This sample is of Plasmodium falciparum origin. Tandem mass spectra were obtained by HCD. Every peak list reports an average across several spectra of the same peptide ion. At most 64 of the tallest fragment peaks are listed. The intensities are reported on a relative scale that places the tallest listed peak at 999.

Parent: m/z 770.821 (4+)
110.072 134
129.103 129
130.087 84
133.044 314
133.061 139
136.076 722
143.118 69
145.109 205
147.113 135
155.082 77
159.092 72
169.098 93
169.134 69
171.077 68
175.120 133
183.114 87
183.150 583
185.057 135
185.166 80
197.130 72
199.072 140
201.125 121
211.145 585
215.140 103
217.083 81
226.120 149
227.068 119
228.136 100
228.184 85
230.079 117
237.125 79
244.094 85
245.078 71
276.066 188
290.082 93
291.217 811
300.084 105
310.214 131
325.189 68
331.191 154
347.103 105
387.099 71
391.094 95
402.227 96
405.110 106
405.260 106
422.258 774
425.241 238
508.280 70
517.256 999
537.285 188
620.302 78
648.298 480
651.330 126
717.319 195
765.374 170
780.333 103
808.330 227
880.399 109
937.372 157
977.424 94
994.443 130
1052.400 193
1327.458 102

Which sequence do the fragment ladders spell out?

Converting the precursor at m/z 770.821 (4+) to neutral mass gives 3079.255 Da.

y-ion ladder, read starting at the C-terminus, from H2O plus a proton (19.018):
y1 291.217: +272.199 = K(+144.10)
y2 422.258: +131.041 = M
y3 537.285: +115.027 = D
y4 651.330: +114.045 = N
y5 765.374: +114.044 = N
y6 880.399: +115.025 = D
y7 994.443: +114.044 = N
Taking the last y ion from MH+ leaves 2085.82 = a gap, not read here

Start at 1.007 (a proton) and follow the b series from the N-terminus:
b1 331.191: +330.184 = W with the terminal +144.10
b2 402.227: +71.036 = A
b3 517.256: +115.029 = D
b4 648.298: +131.042 = M
b? 808.330: +160.032 = a gap that may be C + G (this step gives no order)
b? 937.372: +129.042 = E
b? 1052.400: +115.028 = D
b? 1327.458: +275.058 = a gap, not read here

From b 1327.458, y 994.443 and the neutral mass: 759.37 = a gap, not read here

Together the steps give (+144.10)-WADM(160.032 Da)ED(275.058 Da)(759.37 Da)NDNNDMK(+144.10), with each open stretch written as its mass.

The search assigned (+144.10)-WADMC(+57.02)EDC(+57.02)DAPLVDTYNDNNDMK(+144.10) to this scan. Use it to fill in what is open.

- C(+57.02): calculated 160.031, observed 160.032
- C(+57.02)D: calculated 275.058, observed 275.058
- APLVDTY: calculated 759.380, observed 759.37
Whole peptide: calculated 3079.255 Da, measured 3079.255.

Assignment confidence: almost certain, 99%
Identified fragments: b3 = 517.256 | y1 = 291.217 | y2 = 422.258 | imm(Y) = 136.076 | PL internal = 211.145 | PL-CO internal = 183.150 | b4 = 648.298 | imm(C(cam)) = 133.044 | PLVD internal = 425.241 | b5 = 808.330 | intact tag = 145.109 | b7 = 1052.400 | DC(+57.02) internal = 276.066 | y3 = 537.285 | y5 = 765.374 | b6 = 937.372 | b1 = 331.191 | DT-H2O internal = 199.072 | PLV internal = 310.214 | y7 = 994.443 | y4 = 651.330 | ED-H2O internal = 227.068 | ND internal = 230.079 | y6 = 880.399 | C(+57.02)ED internal = 405.110 | C(+57.02)DA internal = 347.103 | a5 = 780.333 | b9 = 1327.458 | b2 = 402.227 | DC(+57.02)D internal = 391.094 | y7-NH3 = 977.424 | C(+57.02)E internal = 290.082 | AP internal = 169.098 | DT internal = 217.083 | a4 = 620.302 | imm(W) = 159.092 | C(+57.02)ED-H2O internal = 387.099 | ED internal = 245.078